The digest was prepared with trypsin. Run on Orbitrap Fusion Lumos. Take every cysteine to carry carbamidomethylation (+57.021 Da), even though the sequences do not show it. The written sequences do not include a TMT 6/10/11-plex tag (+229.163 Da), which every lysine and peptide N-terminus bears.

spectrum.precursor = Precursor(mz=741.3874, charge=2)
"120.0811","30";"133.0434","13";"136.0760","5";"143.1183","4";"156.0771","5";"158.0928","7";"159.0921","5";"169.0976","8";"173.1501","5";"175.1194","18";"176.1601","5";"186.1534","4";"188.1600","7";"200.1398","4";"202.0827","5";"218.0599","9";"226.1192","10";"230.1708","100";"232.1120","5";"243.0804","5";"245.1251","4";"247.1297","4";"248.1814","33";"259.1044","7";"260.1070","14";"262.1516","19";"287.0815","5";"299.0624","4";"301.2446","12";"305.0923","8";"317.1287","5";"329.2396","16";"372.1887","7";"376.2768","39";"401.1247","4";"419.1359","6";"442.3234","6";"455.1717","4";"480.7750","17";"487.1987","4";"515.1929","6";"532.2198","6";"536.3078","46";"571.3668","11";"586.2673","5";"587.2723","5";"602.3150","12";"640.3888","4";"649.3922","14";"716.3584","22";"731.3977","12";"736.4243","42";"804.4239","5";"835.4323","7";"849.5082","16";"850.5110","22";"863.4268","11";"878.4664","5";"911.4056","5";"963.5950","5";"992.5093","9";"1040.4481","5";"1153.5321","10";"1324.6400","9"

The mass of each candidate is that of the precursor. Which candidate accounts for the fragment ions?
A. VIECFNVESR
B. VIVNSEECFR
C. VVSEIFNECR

A, which is VIECFNVESR. Count the b and y ions that match: 11 for A, 5 for B and 3 for C.

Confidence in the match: almost certain
Assignments:
ion	m/z
immonium F	120.08
immonium C(cam)	133.04
y1-NH3	158.09
y1	175.12
cleaved tag	230.17
y2-NH3	245.13
y2	262.15
a1	301.24
b1	329.24
b2	442.32
b3	571.37
b4	731.40
b5	878.47
y7	911.41
b6	992.51
y8	1040.45
y9	1153.53